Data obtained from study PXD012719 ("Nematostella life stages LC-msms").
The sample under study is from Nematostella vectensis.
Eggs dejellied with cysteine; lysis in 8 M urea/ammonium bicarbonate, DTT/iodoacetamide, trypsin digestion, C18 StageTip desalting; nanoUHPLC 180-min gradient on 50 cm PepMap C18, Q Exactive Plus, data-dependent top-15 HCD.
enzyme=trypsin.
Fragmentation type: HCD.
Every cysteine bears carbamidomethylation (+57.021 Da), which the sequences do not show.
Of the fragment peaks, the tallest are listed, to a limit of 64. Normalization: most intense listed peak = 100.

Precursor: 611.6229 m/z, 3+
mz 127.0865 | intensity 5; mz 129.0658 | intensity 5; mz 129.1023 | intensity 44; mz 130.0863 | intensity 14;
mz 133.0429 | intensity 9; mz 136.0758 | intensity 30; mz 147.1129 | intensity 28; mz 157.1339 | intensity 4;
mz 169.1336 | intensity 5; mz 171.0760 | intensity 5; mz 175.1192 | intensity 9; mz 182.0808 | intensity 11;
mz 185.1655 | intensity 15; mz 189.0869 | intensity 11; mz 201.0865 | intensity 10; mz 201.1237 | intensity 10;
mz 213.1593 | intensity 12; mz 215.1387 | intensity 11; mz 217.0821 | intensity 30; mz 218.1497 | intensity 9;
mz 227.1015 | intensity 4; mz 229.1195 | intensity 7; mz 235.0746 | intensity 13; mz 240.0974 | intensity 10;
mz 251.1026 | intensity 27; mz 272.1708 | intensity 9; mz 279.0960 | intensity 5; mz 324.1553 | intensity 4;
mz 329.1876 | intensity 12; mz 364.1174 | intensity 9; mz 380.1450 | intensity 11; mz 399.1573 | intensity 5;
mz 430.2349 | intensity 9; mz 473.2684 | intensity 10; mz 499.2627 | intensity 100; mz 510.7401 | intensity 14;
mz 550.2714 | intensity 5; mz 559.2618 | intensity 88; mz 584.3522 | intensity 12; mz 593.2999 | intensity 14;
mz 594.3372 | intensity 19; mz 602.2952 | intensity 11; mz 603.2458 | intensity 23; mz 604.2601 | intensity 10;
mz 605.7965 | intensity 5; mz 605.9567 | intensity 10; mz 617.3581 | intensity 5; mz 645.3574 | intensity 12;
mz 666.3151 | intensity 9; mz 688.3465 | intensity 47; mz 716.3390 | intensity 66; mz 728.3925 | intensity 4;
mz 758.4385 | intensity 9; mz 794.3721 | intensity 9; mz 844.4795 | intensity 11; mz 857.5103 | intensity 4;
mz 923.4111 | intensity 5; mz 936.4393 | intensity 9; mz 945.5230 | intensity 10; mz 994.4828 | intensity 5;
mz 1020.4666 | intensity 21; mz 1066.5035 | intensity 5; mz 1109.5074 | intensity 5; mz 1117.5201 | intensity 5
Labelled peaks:
- y1, 147.1129
- y2, 218.1497
- y6, 666.3151
- y7, 794.3721
- y8, 923.4111
- y9, 1020.4666
- y9(2+), 510.7401
- y10, 1117.5201
- y10(2+), 559.2618
- b6, 716.3390
- y1-18, 129.1023
- y1-17, 130.0863
- y2-17, 201.1237
- a6, 688.3465
- internal-PPE, 324.1553
Hits:
  EREMGIPPEQSMETAK | firm, 99%
PTMs: none
Precursor mass error: +1.3 ppm
Explained intensity: 39%
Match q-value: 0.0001
Protein: Actin-related protein 3 (NEMVEDRAFT_v1g165941, A7S3B3)
Protein's organism: Nematostella vectensis
Neutral mass: 1831.847 Da